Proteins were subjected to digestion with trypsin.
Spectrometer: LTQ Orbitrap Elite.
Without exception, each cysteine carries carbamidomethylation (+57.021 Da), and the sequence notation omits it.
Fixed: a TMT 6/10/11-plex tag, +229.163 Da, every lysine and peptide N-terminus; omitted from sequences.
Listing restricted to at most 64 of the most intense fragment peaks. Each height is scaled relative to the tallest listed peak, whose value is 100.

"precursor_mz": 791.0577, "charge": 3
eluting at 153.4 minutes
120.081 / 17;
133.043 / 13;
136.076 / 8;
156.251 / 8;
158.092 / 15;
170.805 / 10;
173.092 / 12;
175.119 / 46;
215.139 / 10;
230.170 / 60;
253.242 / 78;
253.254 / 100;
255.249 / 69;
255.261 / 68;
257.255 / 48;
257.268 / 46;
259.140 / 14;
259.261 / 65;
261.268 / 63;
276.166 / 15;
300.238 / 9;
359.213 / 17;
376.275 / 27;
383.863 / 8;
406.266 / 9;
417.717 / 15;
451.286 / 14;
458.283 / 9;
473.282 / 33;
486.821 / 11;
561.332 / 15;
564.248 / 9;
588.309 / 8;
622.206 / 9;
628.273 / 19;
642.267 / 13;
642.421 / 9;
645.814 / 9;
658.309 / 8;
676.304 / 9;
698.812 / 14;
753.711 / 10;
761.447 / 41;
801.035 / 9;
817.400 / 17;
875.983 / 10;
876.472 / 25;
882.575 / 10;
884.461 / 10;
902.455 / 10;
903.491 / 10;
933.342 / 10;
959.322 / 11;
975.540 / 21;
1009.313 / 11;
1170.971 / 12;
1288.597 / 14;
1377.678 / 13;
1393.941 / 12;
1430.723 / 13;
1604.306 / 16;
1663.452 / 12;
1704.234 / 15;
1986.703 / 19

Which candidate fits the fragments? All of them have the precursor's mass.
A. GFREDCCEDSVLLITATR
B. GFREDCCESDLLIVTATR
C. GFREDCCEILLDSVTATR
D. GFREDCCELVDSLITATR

Chosen: D (GFREDCCELVDSLITATR). Count of matched b and y ions: 6 for A, 5 for B, 7 for C and 9 for D.

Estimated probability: 99%
Fragment annotation:
immonium F: 120.081
immonium C(cam): 133.043
y1-NH3+: 158.092
y1+: 175.119
whole tag: 230.170
y2-NH3+: 259.140
y2+: 276.166
a2+: 406.266
b5++: 417.717
y5+: 561.332
b8++: 642.267
b9++: 698.812
y7+: 761.447
b5-NH3+: 817.400
y8+: 876.472
y9+: 975.540